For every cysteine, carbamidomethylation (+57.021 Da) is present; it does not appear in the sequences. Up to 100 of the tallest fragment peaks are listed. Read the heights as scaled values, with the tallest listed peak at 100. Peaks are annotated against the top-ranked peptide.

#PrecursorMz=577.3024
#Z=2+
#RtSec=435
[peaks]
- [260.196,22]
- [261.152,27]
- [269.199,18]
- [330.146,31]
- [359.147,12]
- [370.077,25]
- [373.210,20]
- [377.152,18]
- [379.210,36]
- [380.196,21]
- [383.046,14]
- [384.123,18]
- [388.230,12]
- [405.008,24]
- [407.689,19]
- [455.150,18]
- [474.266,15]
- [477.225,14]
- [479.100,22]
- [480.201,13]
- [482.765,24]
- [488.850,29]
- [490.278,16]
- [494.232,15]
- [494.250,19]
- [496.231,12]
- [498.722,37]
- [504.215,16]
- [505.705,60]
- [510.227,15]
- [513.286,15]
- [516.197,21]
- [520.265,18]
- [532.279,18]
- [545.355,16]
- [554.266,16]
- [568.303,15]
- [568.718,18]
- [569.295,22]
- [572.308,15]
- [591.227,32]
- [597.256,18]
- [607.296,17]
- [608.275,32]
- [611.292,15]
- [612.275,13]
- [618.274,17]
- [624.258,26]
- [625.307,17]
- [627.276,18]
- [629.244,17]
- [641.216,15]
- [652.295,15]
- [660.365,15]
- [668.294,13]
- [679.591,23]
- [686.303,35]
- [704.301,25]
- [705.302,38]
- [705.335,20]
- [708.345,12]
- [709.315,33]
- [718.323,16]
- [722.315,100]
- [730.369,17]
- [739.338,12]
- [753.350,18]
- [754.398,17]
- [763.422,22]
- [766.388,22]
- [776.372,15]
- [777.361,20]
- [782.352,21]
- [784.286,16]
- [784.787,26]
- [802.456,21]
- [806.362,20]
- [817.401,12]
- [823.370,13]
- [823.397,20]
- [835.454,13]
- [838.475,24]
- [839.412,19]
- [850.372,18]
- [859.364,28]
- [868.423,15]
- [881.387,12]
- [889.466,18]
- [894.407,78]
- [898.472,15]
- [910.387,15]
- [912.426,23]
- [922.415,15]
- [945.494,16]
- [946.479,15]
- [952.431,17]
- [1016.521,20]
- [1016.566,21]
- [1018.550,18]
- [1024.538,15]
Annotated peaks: y(2) at 260.196 | y(6) at 660.365 | y(9) at 945.494 | y(10) at 1016.521 | b(4) at 379.210 | b(5) at 494.232 | b(6) at 608.275 | b(7) at 722.315 | b(8) at 823.370 | b(9) at 894.407 | b(7)-H2O at 704.301 | b(7)-NH3 at 705.302 | precursor-H2O++ at 568.303
ID: HAGLDNNTALK
Assignment confidence: 0.99
Could also be: nothing close
PTMs: none | Mass error: +1.3 ppm | Intensity explained: 20% | Cleavages seen: 8 of 10 | Protein match: Ig-like domain-containing protein (A0A673XI59)

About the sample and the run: Digestion was done with trypsin. Instrument used: timsTOF Pro.